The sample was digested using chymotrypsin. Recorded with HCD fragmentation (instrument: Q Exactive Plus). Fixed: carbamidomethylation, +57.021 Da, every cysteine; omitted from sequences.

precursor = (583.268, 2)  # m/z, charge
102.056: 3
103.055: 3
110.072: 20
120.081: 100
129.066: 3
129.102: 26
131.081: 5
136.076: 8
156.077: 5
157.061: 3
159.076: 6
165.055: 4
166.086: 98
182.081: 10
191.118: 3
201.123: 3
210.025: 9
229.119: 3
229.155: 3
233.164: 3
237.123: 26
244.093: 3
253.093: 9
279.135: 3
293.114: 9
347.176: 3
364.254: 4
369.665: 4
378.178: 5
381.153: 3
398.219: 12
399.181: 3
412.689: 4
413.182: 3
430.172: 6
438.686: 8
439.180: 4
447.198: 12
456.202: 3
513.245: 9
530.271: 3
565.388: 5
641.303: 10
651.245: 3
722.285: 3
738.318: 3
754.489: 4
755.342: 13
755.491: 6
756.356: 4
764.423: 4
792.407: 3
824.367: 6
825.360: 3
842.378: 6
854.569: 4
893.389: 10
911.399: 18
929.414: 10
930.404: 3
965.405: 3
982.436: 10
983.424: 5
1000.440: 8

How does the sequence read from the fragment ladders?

The precursor's neutral mass is 1164.521 Da, given m/z 583.268 and charge 2+.

Series: b; read from: N-terminus; start: a proton (1.007):
b(n) 398.219: +397.212 = an unread stretch
b(n) 513.245: +115.026 = D
b(n) 641.303: +128.058 = Q
b(n) 755.342: +114.039 = N
b(n) 842.378: +87.036 = S
b(n) 929.414: +87.036 = S
b(n) 1000.440: +71.026 = A
Last b ion to MH+ minus water: 147.08 = F

Combined: <397.212>DQNSSAF. These steps give only the mass of each gap.

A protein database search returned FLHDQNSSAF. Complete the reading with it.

397.212: FLH, 397.211 by calculation
Whole peptide: calculated 1164.520 Da, measured 1164.521.

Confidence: near certain, 99%
Ion assignments: 120.081 = immonium F, 166.086 = y1, 237.123 = y2, 110.072 = immonium H, 911.399 = b8-H2O, 755.342 = b6, 398.219 = b3, 641.303 = b5, 982.436 = b9-H2O, 929.414 = b8, 513.245 = b4, 253.093 = int. HD, 1000.440 = b9, 159.076 = int. SA, 842.378 = b7, 824.367 = b7-H2O, 131.081 = int. SA-CO, 983.424 = b9-NH3, 378.178 = b6²⁺, 412.689 = b7-H2O²⁺, 369.665 = b6-NH3²⁺, 413.182 = b7-NH3²⁺, 233.164 = a2, 456.202 = b8-H2O²⁺, 244.093 = int. DQ, 381.153 = int. HDQ, 738.318 = b6-NH3